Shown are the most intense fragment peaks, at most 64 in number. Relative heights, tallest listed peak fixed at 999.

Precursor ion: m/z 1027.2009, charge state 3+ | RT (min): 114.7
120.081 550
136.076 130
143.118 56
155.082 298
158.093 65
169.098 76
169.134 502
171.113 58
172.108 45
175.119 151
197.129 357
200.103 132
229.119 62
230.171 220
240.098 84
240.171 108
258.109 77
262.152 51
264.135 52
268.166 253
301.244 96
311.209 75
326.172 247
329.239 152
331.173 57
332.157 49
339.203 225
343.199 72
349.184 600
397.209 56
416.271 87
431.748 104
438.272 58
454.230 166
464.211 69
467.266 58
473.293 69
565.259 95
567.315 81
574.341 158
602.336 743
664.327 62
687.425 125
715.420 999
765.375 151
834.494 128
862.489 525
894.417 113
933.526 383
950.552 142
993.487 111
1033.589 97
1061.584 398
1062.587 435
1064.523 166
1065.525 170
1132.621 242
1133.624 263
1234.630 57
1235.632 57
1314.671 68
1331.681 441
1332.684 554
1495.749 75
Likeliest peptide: (+229.16)-VSGELFAQAPVEQYPGIAVETVTDSSR (0.99)
Modifications: a TMT 6/10/11-plex tag on the N-terminus
Mass error: +3.1 ppm
Protein match: Adaptin ear-binding coat-associated protein 1 (Necap1, Q9CR95)
Position in protein: 64-90
Measured neutral mass: 3078.581 Da
Residues the ladder does not order: P10-Y14, G16-I17
Matched peaks:
mz,ion
175.119,y1
262.152,y2
349.184,y3
464.211,y4
565.259,y5
664.327,y6
765.375,y7
894.417,y8
993.487,y9
1064.523,y10
1234.630,y12
1331.681,y13
329.239,b1
416.271,b2
473.293,b3
602.336,b4
715.420,b5
862.489,b6
933.526,b7
1061.584,b8
1132.621,b9
158.093,y1-NH3
331.173,y3-H2O
332.157,y3-NH3
1065.525,y20-NH3 2+
301.244,a1
574.341,a4
687.425,a5
834.494,a6
1033.589,a8
143.118,internal GI-CO
155.082,internal PG
169.098,internal AP
169.134,internal PV-CO
171.113,internal GI
172.108,internal AQ-CO
197.129,internal PV
200.103,internal AQ
229.119,internal VE
240.098,internal EQ-H2O
258.109,internal EQ
268.166,internal APV
326.172,internal PVE
339.203,internal PGIA
397.209,internal APVE
438.272,internal PGIAV
454.230,internal PVEQ
567.315,internal PGIAVE
120.081,immonium F
136.076,immonium Y
230.171,cleaved tag
1062.587,b8 isotope
1133.624,b9 isotope
1235.632,y12 isotope
1332.684,y13 isotope

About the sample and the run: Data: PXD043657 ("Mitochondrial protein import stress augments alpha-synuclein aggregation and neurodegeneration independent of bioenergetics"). The sample was obtained from Mus musculus. Mouse model of Parkinson disease expressing A53T alpha-synuclein was compared with the same model carrying a mild mitochondrial protein import clogger (Ant1 mutant). Detergent-insoluble fractions of spinal cord were analysed by TMT proteomics to find co-aggregating mitochondrial proteins. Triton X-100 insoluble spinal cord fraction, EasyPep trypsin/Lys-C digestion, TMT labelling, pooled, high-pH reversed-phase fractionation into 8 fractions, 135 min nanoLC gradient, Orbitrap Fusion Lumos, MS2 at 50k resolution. Digest: trypsin. Measured on Orbitrap Fusion Lumos.